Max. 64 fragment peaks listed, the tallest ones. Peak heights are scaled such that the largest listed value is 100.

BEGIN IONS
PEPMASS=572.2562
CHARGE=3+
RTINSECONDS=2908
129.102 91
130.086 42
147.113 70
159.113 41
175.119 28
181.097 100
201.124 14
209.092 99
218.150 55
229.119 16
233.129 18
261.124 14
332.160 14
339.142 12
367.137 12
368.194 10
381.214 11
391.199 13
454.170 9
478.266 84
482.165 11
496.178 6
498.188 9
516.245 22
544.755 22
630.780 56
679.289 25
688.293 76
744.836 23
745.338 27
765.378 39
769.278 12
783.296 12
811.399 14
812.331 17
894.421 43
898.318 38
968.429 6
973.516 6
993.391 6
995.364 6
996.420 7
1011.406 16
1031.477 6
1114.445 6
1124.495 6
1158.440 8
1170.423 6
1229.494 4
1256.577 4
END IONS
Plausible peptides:
1) EPLDGDGHESAEPYAK | 0.99
Modified residues: none; Chemical formula: C73H107N19O29; Calculated monoisotopic mass: 1713.7482 Da; Share of listed intensity explained: 68%; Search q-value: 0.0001; Precursor neutral mass: 1713.747 Da
Identified fragments: 147.113 y1, 218.150 y2, 381.214 y3, 478.266 y4, 765.378 y7, 894.421 y8, 1031.477 y9, 516.245 y9(2+), 544.755 y10(2+), 630.780 y12(2+), 688.293 y13(2+), 744.836 y14(2+), 129.102 y1-18, 130.086 y1-17, 201.124 y2-17, 679.289 y13-18(2+), 209.092 b2-18, 229.119 int LD, 233.129 int PY-28, 261.124 int PY, 332.160 int PYA, 367.137 int GDGH, 745.338 y14(2+) isotope

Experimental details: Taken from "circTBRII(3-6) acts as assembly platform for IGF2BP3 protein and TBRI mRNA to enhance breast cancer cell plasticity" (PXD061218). This one is from Homo sapiens. Sample details: strain: MDA-MB-231; material: cell lysate; extract: RNA pull-down with biotinylated antisense probe, on-bead tryptic digest. Protease used: trypsin. Spectra from Orbitrap Exploris 480, fragmentation method HCD.